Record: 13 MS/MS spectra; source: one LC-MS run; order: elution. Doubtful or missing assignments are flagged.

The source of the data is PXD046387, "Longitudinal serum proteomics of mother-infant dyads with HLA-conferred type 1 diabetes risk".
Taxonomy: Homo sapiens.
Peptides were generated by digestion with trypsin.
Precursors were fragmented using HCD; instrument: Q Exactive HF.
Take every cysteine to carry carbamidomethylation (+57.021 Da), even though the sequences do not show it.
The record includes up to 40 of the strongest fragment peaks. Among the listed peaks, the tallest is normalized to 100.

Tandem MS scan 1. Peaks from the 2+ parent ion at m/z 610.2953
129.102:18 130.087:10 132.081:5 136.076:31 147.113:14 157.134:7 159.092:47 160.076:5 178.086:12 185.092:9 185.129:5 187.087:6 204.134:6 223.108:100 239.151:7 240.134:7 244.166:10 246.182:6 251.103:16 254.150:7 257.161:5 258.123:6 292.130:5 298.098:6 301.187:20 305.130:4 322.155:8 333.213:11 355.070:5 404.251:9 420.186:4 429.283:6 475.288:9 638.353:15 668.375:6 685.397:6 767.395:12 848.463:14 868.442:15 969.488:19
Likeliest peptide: SYTTEYAASVK
Probability: 0.99
Explained intensity: 56% | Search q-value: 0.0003
Peak assignments:
y1-18: 129.102
y1-17: 130.087
imm(Y): 136.076
y1: 147.113
a2: 223.108
y2: 246.182
b2: 251.103
y3: 333.213
y4: 404.251
y5: 475.288
y6: 638.353
y7: 767.395
y8: 868.442
y9: 969.488

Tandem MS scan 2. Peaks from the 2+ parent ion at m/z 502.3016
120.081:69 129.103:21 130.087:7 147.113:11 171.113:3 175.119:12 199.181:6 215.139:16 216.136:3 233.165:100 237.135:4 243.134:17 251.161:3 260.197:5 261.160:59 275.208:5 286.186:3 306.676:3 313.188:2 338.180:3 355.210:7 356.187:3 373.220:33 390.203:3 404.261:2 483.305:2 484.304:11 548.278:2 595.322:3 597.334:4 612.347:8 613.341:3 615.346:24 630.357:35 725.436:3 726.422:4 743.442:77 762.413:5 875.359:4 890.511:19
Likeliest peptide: LFIP[Oxidation]QITR
Probability: 0.70
Peak assignments:
imm(F): 120.081
y1: 175.119
IT internal: 215.139
a2: 233.165
b2: 261.160
y5-18^2: 306.676
b5-18: 597.334
y5-18: 612.347
b5: 615.346
y5: 630.357
y6-18: 725.436
y6-17: 726.422
y6: 743.442
y7: 890.511

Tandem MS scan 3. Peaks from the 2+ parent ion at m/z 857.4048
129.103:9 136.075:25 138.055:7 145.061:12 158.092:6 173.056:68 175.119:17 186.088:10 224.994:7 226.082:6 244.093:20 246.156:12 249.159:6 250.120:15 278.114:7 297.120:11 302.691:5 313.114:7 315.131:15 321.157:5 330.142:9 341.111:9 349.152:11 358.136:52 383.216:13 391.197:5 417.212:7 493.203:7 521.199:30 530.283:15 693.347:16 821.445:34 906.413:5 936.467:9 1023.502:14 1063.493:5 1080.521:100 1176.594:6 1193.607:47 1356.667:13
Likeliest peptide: [Carbamyl]-EANYIGSDKYFHAR
Probability: 0.90
Explained intensity: 87% | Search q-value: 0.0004
Peak assignments:
imm(Y): 136.075
a1: 145.061
y1-17: 158.092
b1: 173.056
y1: 175.119
AN internal: 186.088
b2-18: 226.082
b2: 244.093
y2: 246.156
NY-28 internal: 250.120
NY internal: 278.114
a3: 330.142
b3-17: 341.111
ANY internal: 349.152
b3: 358.136
y3: 383.216
NYI internal: 391.197
a4: 493.203
b4: 521.199
y4: 530.283
y5: 693.347
y6: 821.445
y7: 936.467
y8: 1023.502
y9-17: 1063.493
y9: 1080.521
y10: 1193.607
y11: 1356.667

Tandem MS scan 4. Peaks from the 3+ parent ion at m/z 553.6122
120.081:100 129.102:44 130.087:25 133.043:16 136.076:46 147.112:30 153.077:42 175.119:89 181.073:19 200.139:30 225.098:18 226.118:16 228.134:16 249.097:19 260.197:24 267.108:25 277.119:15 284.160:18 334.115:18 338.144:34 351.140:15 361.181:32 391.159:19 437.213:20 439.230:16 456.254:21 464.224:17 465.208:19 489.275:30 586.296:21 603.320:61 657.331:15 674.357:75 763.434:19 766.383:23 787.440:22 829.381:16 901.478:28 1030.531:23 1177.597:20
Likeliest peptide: [Carbamyl]-HSTIFENLANKADR
Probability: 0.85
Explained intensity: 60% | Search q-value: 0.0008
Peak assignments:
imm(F): 120.081
a1: 153.077
y1: 175.119
b1: 181.073
KA internal: 200.139
NL internal: 228.134
FE internal: 277.119
b3-18: 351.140
y3: 361.181
FEN internal: 391.159
b4-18: 464.224
y4: 489.275
y5-17: 586.296
y5: 603.320
y6-17: 657.331
y6: 674.357
y7: 787.440
y8: 901.478
y9: 1030.531
y10: 1177.597

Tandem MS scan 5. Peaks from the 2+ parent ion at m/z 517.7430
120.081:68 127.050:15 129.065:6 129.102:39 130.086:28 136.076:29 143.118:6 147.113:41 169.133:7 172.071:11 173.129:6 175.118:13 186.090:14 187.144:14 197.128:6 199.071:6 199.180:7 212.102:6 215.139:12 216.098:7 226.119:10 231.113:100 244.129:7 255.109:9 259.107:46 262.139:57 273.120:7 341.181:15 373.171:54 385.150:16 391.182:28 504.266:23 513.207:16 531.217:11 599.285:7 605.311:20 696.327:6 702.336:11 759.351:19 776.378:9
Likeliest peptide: [Glu->pyro-Glu]-EFGNTLEDK
Probability: 0.75
Peak assignments:
imm(F): 120.081
y1-18: 129.102
y1-17: 130.086
y1: 147.113
GN internal: 172.071
TL-28 internal: 187.144
TL-18 internal: 197.128
TL internal: 215.139
NT internal: 216.098
a2: 231.113
y2-18: 244.129
GNT-18 internal: 255.109
b2: 259.107
y2: 262.139
GNT internal: 273.120
y3-18: 373.171
y3: 391.182
y4: 504.266
b5-18: 513.207
b5: 531.217
y5: 605.311
y6-17: 702.336
y7-17: 759.351
y7: 776.378

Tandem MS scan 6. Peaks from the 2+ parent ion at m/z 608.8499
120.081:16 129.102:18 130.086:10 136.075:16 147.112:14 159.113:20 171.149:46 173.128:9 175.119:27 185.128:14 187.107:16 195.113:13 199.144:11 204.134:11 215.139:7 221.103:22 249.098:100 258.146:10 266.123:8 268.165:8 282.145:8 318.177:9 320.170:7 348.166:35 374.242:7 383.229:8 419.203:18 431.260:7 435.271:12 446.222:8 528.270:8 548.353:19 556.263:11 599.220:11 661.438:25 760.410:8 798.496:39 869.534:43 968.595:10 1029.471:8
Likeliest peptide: [Glu->pyro-Glu]-EHVAHLLFLR
Probability: 0.75
Peak assignments:
imm(F): 120.081
y1: 175.119
a2: 221.103
b2: 249.098
a3: 320.170
b3: 348.166
LLF internal: 374.242
b4: 419.203
y3: 435.271
a5: 528.270
y4: 548.353
b5: 556.263
y5: 661.438
y6: 798.496
y7: 869.534
y8: 968.595

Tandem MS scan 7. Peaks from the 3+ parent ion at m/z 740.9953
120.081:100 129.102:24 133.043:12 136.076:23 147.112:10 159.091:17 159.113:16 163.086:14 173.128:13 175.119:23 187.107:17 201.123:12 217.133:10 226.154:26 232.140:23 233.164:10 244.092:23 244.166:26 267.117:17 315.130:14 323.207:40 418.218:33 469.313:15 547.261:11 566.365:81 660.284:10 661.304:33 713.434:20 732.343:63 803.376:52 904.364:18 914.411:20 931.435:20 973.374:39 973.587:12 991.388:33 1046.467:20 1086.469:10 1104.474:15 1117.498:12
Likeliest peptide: [Carbamyl]-FFGHGAEDSLADQAANEWGR
Probability: 0.75
Peak assignments:
imm(F): 120.081
imm(W): 159.091
a1: 163.086
SL-28 internal: 173.128
y1: 175.119
SL internal: 201.123
y2: 232.140
DQ internal: 244.092
ADQ internal: 315.130
y3: 418.218
y4: 547.261
b6: 660.284
y5: 661.304
y6: 732.343
y7: 803.376
b8: 904.364
y8-17: 914.411
y8: 931.435
b9-18: 973.374
b9: 991.388
y9: 1046.467
b10-18: 1086.469
b10: 1104.474
y10: 1117.498

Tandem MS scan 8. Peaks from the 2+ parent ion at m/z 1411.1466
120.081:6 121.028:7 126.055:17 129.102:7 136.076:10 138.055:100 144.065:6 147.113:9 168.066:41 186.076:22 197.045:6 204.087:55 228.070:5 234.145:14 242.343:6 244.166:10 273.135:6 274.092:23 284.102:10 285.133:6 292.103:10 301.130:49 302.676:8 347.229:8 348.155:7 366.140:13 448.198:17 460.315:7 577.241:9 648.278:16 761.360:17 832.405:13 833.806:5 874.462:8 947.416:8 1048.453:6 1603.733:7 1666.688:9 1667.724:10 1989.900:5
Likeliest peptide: YHFEALADTGISSEFYDN[Deamidated]ANDLLSK
Probability: 0.40
Other possibilities: YHFEALADTGISSEFYDNAN[Deamidated]DLLSK (confidence 0.40); YHFEALADTGISSEFYDNANDLLSK selected as M+1 (confidence 0.05)
Peak assignments for the leading candidate:
imm(F): 120.081
y1-18: 129.102
imm(Y): 136.076
y1: 147.113
y2: 234.145
a2: 273.135
b2: 301.130
y3: 347.229
FEA internal: 348.155
b3: 448.198
y4: 460.315
b4: 577.241
b5: 648.278
b6: 761.360
b7: 832.405
b8: 947.416
y14: 1603.733
y18: 1989.900

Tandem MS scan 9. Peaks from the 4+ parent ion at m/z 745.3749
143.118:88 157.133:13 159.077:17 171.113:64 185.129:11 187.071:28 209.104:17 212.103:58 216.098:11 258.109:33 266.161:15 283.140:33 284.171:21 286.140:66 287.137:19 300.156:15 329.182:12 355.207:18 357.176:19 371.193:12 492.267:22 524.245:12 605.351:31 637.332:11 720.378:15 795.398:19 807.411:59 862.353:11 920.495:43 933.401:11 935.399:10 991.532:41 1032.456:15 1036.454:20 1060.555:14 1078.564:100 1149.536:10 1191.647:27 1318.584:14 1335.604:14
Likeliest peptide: VADALTNAVAHVD[Dehydrated]DMPNALSALSDLHAHK
Probability: 0.15
Other possibilities: VADALTNAVAHVDD[Dehydrated]MPNALSALSDLHAHK (confidence 0.15); VADALT[Dehydrated]NAVAHVDDMPNALSALSDLHAHK (confidence 0.05)
Peak assignments for the leading candidate:
a2: 143.118
AL-28 internal: 157.133
SA internal: 159.077
b2: 171.113
AL internal: 185.129
AD internal: 187.071
AH internal: 209.104
PN internal: 212.103
TN internal: 216.098
ADA internal: 258.109
y2-18: 266.161
PNA internal: 283.140
y2: 284.171
b3: 286.140
TNA internal: 287.137
DAL internal: 300.156
a4: 329.182
y3: 355.207
b4: 357.176
ADAL internal: 371.193
y4: 492.267
y5: 605.351
y6: 720.378
y7: 807.411
y8: 920.495
y9: 991.532
y10-18: 1060.555
y10: 1078.564
y11: 1191.647

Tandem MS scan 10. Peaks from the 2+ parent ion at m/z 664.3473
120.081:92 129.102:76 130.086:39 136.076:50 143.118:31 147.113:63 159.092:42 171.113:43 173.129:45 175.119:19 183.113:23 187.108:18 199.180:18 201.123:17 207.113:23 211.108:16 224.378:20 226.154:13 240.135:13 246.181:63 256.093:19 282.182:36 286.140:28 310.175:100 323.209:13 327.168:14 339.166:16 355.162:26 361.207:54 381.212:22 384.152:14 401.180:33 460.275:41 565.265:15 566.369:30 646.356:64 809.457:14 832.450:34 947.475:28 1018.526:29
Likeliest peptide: [Glu->pyro-Glu]-EVVADSVWVDVK
Probability: 0.75
Peak assignments:
y1-18: 129.102
y1-17: 130.086
VA-28 internal: 143.118
y1: 147.113
imm(W): 159.092
VA internal: 171.113
a2: 183.113
SV internal: 187.108
b2: 211.108
y2: 246.181
a3: 282.182
VAD internal: 286.140
b3: 310.175
y3: 361.207
b4: 381.212
WVD internal: 401.180
y4: 460.275
b6-18: 565.265
y5: 646.356
y7: 832.450
y8: 947.475
y9: 1018.526

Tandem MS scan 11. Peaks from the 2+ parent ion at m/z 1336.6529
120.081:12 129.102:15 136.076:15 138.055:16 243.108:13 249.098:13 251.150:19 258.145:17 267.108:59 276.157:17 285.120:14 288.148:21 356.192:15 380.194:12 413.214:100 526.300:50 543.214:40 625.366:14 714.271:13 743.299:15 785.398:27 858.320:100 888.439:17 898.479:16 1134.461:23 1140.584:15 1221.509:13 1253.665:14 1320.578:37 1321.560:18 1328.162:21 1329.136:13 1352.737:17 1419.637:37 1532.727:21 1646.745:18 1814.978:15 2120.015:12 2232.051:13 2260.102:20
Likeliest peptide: RM[Oxidation]PCAE[Dehydrated]DYLSVVLNQLCVLHEK
Probability: 0.55
Other possibilities: RMP[Oxidation]CAE[Dehydrated]DYLSVVLNQLCVLHEK (confidence 0.15); RM[Oxidation]PCAED[Dehydrated]YLSVVLNQLCVLHEK (confidence 0.10)
Peak assignments for the leading candidate:
y1-18: 129.102
imm(Y): 136.076
NQ internal: 243.108
HE-18 internal: 249.098
LH internal: 251.150
y2-18: 258.145
HE internal: 267.108
y2: 276.157
LNQ internal: 356.192
LHE internal: 380.194
y3: 413.214
y4: 526.300
b4-18: 543.214
y5: 625.366
b6: 743.299
y6: 785.398
b7: 858.320
y7: 898.479
b9: 1134.461
y9: 1140.584
b10: 1221.509
y10: 1253.665
b11: 1320.578
p-17^2: 1328.162
y11: 1352.737
b12: 1419.637
b13: 1532.727
b14: 1646.745
y15: 1814.978
b19: 2260.102

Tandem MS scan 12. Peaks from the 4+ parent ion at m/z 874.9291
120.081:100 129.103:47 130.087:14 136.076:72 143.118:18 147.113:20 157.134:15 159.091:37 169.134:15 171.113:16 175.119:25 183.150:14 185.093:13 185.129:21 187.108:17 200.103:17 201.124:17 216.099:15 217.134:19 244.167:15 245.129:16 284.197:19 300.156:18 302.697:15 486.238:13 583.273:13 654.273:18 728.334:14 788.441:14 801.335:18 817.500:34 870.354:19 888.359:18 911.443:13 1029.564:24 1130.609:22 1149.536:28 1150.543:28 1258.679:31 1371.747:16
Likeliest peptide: HDGNMVFSPFGMSLAMTGLMLGATGPTETQIKR selected as M+1
Probability: 0.90
Explained intensity: 32% | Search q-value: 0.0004
Peak assignments:
imm(F): 120.081
y1: 175.119
b6: 654.273
b7: 801.335
b8-18: 870.354
b8: 888.359
y9: 1029.564
y10: 1130.609
y12: 1258.679
y13: 1371.747

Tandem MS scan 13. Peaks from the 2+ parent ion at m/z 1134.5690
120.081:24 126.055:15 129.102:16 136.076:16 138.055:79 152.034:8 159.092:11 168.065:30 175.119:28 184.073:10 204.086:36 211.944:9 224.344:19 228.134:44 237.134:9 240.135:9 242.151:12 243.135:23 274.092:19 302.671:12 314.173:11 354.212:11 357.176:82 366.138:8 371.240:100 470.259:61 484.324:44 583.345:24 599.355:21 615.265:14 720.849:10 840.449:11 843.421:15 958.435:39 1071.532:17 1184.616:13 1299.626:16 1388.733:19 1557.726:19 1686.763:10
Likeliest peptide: [Carbamyl]-ALEILQEEDLIDEDDIPVR
Probability: 0.90
Explained intensity: 54% | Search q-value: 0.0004
Peak assignments:
y1: 175.119
b2: 228.134
LQ internal: 242.151
LE internal: 243.135
y3-17: 354.212
b3: 357.176
y3: 371.240
b4: 470.259
y4: 484.324
b5: 583.345
y5: 599.355
b7: 840.449
y7: 843.421
y9: 1071.532
y10: 1184.616
y13: 1557.726